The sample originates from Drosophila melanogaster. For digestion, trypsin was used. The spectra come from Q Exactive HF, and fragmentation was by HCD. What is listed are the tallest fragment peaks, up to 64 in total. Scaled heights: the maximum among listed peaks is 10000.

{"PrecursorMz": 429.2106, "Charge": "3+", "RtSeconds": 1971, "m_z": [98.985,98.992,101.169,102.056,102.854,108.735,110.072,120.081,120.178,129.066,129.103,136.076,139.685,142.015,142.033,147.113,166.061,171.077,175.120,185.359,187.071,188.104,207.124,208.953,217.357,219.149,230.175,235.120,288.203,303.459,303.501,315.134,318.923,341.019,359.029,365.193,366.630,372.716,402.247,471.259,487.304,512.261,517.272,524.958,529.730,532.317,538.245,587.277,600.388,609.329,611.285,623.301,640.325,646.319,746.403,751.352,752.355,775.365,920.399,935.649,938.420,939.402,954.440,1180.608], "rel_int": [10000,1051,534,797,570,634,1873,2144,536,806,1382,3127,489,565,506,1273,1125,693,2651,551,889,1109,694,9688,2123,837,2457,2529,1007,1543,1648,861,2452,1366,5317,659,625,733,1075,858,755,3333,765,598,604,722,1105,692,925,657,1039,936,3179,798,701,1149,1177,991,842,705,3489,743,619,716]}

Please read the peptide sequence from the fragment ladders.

Taking the precursor at m/z 429.2106 with its charge of 3+, we get a neutral mass of 1284.610 Da.

Series: y; read from: C-terminus; start: water plus a proton (19.018):
y1 175.120: +156.102 = R
y2 288.203: +113.083 = L/I
y3 402.247: +114.044 = N
y4 517.272: +115.025 = D
y5 646.319: +129.047 = E
y6 775.365: +129.046 = E
y7 938.420: +163.055 = Y
From the end of the y ladder to the whole peptide (MH+): 347.20 = a gap, left open

These singly charged ions give only part of the sequence: {347.20}YEEDNLR. L is written for L/I.

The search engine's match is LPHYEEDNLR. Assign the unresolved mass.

347.20 Da is LPH, whose residues add up to 347.196.
Calculated mass 1284.610 Da; observed 1284.610 Da.

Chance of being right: 99%
Fragment assignments:
  102.06 imm(E)
  110.07 imm(H)
  136.08 imm(Y)
  175.12 y1
  288.20 y2
  402.25 y3
  517.27 y4
  529.73 y8-NH3^2+
  538.25 y8^2+
  646.32 y5
  751.35 b6-H2O
  775.37 y6
  920.40 y7-H2O
  938.42 y7